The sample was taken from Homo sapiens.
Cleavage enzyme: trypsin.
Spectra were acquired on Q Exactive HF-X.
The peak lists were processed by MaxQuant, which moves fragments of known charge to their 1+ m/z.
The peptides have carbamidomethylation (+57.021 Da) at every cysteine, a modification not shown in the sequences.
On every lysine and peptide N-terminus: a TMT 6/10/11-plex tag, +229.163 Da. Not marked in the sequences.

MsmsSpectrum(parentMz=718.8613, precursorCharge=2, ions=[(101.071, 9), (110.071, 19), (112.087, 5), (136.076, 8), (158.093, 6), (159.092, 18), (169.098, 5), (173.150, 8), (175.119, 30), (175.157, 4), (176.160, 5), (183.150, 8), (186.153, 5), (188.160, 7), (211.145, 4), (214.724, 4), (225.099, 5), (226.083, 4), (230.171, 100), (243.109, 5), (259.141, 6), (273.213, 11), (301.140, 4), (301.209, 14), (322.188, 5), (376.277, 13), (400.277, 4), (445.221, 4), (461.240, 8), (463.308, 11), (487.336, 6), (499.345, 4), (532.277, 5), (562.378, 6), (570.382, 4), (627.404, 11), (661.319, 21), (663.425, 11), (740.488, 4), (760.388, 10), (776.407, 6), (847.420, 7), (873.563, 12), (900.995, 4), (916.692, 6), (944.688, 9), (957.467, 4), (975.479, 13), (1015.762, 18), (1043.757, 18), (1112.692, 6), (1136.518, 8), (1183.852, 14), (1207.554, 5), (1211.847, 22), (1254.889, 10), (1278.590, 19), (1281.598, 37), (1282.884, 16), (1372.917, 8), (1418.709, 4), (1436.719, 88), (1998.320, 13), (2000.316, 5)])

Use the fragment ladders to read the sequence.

The 2+ precursor ion, m/z 718.8613, has neutral mass 1435.708 Da.

y series read C-terminus first; origin at water plus a proton (19.018):
y1 175.119: +156.101 = R
y(n) 776.407: +601.288 = a gap, left open
y(n) 1136.518: +360.111 = a gap, left open
Step from the last y ion to MH+: 300.20 = A with the terminal +229.16

Reading from the N-terminal end, the b series starts at a proton (1.007):
b1 301.209: +300.202 = A with the terminal +229.16
b2 461.240: +160.031 = C(+57.02)
b3 532.277: +71.037 = A
b4 661.319: +129.042 = E
b5 760.388: +99.069 = V
b6 847.420: +87.032 = S
b7 975.479: +128.059 = Q
Between the last b ion and the whole peptide (MH+ - H2O): 443.23 = a gap, left open

The complement of y 175.119 lies 287.12 from b 975.479: a gap, perhaps M + R, or T + W

These steps get as far as ACAEVSQ<287.12>R, leaving the gaps open.

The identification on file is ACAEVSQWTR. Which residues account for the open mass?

287.12 = WT (calculated 287.127)
The whole peptide comes to 1435.708 Da, against 1435.708 measured.

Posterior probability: 0.99
Fragment ions: tag ion 230.17 | precursor 1436.72 | y1 175.12 | b4 661.32 | immonium W 159.09 | b1 301.21 | b7 975.48 | a1 273.21 | b5 760.39 | immonium Q 101.07 | b2 461.24 | y9 1136.52 | b6 847.42 | y1-NH3 158.09 | y2-NH3 259.14 | y6 776.41 | b3 532.28 | immonium R-NH3 112.09 | y3-NH3 445.22 | b7-H2O 957.47